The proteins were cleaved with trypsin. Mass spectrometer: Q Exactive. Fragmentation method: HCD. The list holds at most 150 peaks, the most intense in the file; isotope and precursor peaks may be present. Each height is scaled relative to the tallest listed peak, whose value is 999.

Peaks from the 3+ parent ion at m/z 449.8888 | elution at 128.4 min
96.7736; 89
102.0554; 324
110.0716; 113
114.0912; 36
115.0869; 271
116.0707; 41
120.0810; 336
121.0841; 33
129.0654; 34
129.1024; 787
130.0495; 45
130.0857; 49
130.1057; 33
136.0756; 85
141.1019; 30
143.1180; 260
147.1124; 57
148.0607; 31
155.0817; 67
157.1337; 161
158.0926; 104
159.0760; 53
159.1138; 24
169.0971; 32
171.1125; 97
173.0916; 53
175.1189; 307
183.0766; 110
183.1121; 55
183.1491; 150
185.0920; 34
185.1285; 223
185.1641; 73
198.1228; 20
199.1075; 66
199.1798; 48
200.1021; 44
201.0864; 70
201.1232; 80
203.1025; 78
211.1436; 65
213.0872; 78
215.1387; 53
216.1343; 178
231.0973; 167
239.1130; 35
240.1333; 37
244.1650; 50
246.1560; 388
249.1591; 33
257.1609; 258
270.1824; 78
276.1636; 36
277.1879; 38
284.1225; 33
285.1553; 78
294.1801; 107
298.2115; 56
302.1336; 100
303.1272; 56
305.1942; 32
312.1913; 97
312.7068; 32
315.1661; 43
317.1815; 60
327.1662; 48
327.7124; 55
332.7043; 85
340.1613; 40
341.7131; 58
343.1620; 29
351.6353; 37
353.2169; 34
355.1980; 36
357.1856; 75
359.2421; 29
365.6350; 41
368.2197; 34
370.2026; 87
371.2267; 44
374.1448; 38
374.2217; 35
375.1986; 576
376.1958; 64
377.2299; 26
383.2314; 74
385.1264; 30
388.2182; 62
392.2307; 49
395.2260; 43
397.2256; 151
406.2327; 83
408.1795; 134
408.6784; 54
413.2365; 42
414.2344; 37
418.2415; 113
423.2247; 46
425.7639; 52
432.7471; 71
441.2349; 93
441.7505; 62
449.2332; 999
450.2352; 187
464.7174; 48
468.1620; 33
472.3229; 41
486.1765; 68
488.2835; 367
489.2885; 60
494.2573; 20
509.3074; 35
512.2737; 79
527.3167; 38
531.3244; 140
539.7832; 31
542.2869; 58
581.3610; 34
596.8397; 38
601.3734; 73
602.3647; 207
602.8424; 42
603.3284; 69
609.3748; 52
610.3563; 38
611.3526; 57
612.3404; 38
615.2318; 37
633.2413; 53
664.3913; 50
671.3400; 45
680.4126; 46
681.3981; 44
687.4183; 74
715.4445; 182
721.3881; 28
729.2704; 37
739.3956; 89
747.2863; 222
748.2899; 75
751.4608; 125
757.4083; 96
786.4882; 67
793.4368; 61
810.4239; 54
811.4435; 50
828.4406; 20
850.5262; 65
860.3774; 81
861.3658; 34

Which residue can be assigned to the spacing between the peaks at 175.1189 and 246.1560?
The residue matching the gap of 71.0371 is alanine (A), residue mass 71.0371.

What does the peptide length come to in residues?
11 amino acid residues.

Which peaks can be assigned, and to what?
175.1189	y1
246.1560	y2
375.1986	y3
488.2835	y4
601.3734	y5
385.1264	b3
486.1765	b4
633.2413	b5
747.2863	b6
374.1448	b6^2
860.3774	b7
158.0926	y1-17
357.1856	y3-18
423.2247	y7-17^2
542.2869	y9-17^2
468.1620	b4-18
615.2318	b5-18
729.2704	b6-18
365.6350	b6-17^2
102.0554	imm E
110.0716	imm H
120.0810	imm F
121.0841	imm F iso1
489.2885	y4 iso1
748.2899	b6 iso1

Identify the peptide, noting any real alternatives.
C[Carbamidomethyl]SHTFNLLEAR
Conf.: confident, 99%

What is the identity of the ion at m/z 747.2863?
That's b6 at m/z 747.2863, in other words the first 6 residues (CSHTFN), charge 1+.

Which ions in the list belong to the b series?
b3, b4, b5, b6 and b7.